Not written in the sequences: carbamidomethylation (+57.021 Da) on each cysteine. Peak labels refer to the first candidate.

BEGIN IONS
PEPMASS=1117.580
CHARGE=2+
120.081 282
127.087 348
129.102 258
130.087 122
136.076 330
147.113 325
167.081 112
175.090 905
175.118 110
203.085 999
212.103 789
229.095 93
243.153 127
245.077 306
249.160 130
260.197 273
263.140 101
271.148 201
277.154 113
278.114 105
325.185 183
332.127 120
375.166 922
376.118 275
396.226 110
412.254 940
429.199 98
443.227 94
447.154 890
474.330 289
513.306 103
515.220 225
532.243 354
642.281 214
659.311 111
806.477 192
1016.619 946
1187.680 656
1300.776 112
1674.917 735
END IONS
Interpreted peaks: imm. F at 120.081; y1-H2O at 129.102; y1-NH3 at 130.087; imm. Y at 136.076; y1 at 147.113; a2 at 175.090; b2 at 203.085; internal-PN at 212.103; internal-ED at 245.077; internal-YL-CO at 249.160; y2 at 260.197; internal-YL at 277.154; internal-NY at 278.114; internal-IPN at 325.185; b3 at 332.127; internal-PNY at 375.166; internal-MED at 376.118; internal-PINA at 396.226; b4 at 447.154; y4 at 474.330; internal-PNYLGN at 659.311; y7 at 806.477; y9 at 1016.619; y11 at 1187.680; y15 at 1674.917
First choice: AMEDIPNYLGNPINAFTLIK
Chance of being right: 99%
Modifications: none
Matched intensity: 76%
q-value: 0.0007

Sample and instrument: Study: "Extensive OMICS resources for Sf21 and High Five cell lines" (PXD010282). Species listed for the study: Spodoptera frugiperda and Trichoplusia ni. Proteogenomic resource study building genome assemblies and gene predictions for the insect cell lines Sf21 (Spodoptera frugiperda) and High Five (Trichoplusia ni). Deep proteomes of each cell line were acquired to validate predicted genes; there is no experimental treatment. The sample: strain: Sf21; material: cells; extract: tryptic peptides, high pH reversed-phase prefractionated; method: MaxQuant Andromeda peak list, HCD FTMS. The digestion used trypsin. Charge deconvolution was applied to those fragments whose charge was readable.